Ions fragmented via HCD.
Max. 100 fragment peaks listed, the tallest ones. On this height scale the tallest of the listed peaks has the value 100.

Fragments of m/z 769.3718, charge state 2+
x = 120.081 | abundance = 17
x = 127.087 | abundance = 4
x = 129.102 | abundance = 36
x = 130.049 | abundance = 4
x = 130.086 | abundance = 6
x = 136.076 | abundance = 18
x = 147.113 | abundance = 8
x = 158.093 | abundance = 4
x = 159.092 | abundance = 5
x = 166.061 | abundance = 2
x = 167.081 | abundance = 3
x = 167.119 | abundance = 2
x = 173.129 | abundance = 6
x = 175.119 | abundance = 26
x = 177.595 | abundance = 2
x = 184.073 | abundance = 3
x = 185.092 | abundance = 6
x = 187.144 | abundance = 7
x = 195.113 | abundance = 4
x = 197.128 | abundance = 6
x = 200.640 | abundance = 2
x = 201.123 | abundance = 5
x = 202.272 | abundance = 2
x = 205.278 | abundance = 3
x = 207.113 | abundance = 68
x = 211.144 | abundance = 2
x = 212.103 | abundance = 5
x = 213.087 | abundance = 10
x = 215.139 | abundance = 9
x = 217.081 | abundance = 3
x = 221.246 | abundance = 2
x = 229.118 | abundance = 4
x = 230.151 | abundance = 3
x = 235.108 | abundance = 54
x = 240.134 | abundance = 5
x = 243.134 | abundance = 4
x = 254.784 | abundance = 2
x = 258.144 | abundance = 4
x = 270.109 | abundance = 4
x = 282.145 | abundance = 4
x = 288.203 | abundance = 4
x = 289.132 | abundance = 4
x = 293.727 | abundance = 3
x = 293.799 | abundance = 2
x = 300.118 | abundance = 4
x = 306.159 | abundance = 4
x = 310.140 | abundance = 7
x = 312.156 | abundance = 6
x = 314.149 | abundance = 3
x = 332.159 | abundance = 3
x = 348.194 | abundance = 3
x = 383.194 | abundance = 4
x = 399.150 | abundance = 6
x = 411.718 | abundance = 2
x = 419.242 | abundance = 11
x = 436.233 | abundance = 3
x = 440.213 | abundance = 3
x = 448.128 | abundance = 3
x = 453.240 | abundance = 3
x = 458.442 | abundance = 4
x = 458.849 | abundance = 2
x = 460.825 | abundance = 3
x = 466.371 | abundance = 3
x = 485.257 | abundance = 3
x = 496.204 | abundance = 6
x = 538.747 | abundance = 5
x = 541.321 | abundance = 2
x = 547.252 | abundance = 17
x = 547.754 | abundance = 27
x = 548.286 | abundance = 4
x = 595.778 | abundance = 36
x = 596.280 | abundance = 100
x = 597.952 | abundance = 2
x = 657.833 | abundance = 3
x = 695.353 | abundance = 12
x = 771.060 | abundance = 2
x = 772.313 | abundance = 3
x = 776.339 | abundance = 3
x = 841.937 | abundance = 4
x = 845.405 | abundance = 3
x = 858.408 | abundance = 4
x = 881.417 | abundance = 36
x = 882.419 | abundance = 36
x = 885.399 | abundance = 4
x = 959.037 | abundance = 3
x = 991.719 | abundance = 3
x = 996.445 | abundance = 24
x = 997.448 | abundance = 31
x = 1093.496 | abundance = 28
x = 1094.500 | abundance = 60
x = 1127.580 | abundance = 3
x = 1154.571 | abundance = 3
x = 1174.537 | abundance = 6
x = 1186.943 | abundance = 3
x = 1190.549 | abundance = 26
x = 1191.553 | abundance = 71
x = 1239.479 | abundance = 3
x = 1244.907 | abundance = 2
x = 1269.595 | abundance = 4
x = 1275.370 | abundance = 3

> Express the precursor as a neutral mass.
1536.729 Da, the result of (m/z minus 1.00728) times 2.

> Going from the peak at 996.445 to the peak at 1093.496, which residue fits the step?
The step is 97.051; proline (P) has residue mass 97.053 and matches it.

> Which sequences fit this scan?
SFIPPDGEFELMR
Match confidence: 99%

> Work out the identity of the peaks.
* 120.081 = immonium F
* 158.093 = y1-17
* 175.119 = y1
* 207.113 = a2
* 235.108 = b2
* 270.109 = PDG internal
* 289.132 = y2-17
* 306.159 = y2
* 310.140 = PPD internal
* 348.194 = b3
* 399.150 = PDGE internal
* 419.242 = y3
* 496.204 = PPDGE internal
* 547.252 = y9^2
* 548.286 = y4
* 595.778 = y10^2
* 695.353 = y5
* 881.417 = y7
* 882.419 = y7 M+1
* 996.445 = y8
* 1093.496 = y9
* 1190.549 = y10

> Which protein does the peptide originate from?
AP-2 complex subunit mu (AP2M1, Q96CW1), residues 264 to 276.